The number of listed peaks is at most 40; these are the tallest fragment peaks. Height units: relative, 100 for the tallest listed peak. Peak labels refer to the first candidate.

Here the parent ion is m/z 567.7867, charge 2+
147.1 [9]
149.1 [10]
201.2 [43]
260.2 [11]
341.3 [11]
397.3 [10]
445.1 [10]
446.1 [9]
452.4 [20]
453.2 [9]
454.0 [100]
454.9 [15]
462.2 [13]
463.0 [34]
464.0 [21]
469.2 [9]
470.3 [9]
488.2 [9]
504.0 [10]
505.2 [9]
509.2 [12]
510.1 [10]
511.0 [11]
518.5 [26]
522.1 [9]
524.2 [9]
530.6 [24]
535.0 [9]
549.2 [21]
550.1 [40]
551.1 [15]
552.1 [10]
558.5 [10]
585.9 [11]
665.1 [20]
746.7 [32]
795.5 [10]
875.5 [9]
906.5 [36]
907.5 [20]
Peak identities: 147.1 y1+; 260.2 y2+; 906.5 y8+; 454.0 y8++; 746.7 b7+; 875.5 b8+; 469.2 y4-NH3+; 201.2 a2+; 397.3 a4+; 907.5 y8+ M+1
Ranking: {"DIPVDSPELK plus a sodium ion in place of a proton (+21.982 Da), site not determined": "90%"}
Precursor neutral mass: 1133.559 Da

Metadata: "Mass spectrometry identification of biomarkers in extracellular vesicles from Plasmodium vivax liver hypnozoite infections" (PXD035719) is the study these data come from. Plasma EVs isolated by size-exclusion chromatography, digested with PreOmics kit, analysed on EASY-nLC 1200 with Orbitrap Fusion Lumos, DDA, 90 min gradient. Sample conditions: material: plasma extracellular vesicles. Digested with trypsin. Measured on Orbitrap Fusion Lumos (HCD). The fragment scans are low resolution (about ±0.5 m/z).